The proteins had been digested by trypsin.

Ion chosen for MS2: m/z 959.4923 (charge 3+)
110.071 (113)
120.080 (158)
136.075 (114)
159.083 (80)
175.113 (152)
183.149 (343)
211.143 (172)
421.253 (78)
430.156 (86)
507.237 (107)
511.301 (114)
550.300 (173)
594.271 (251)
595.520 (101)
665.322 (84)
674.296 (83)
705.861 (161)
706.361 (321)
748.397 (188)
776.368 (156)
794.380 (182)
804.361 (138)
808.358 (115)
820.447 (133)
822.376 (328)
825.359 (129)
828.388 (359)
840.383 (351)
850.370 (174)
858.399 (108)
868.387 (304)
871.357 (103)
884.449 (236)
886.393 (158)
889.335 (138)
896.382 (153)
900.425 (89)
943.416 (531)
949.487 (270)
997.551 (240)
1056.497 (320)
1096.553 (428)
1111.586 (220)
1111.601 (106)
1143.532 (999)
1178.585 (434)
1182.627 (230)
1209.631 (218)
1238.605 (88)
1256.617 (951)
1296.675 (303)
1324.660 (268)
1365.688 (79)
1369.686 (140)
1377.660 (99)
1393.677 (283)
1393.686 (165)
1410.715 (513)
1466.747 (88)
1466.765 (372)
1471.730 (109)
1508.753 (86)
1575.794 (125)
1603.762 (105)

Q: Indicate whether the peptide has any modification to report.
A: None.

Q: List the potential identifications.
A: IIFHPEFLNANNPILSLDYDEFVR - 99%

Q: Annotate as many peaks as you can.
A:
1143.532,y9
1256.617,y10
943.416,y7
1410.715,b12
828.388,y6
183.149,int. PI-CO
1056.497,y8
1296.675,b11
997.551,b8
1182.627,b10
1111.586,b9
550.300,y4
211.143,int. PI
1393.686,b12-NH3
705.861,b12 2+
120.080,Imm-F
1369.686,y11
511.301,b4
136.075,Imm-Y
110.071,Imm-H
1238.605,y10-H2O
1466.747,y12
665.322,y5
421.253,y3